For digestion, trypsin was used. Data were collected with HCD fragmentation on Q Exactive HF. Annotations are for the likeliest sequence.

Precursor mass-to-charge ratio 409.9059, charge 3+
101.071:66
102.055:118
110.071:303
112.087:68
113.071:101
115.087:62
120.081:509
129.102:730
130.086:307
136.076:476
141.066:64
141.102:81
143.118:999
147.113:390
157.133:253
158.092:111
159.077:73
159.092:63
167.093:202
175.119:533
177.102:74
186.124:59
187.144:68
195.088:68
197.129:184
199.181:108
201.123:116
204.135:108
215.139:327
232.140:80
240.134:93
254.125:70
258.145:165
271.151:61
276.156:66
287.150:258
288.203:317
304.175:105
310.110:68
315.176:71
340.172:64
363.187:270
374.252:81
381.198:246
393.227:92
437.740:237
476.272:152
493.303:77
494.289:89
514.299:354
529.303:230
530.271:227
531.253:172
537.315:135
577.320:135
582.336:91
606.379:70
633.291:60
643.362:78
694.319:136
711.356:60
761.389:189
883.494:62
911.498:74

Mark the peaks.
  143.118 a1
  129.102 y1-H2O
  147.113 y1
  130.086 y1-NH3
  363.187 y3
  529.303 y9²⁺
  258.145 y2-H2O
  476.272 y4
  577.320 y5
  102.055 E immonium
  112.087 R-NH3 immonium
  276.156 y2

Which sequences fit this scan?
(+57.02)-LNRPLTLSEK, probability 0.85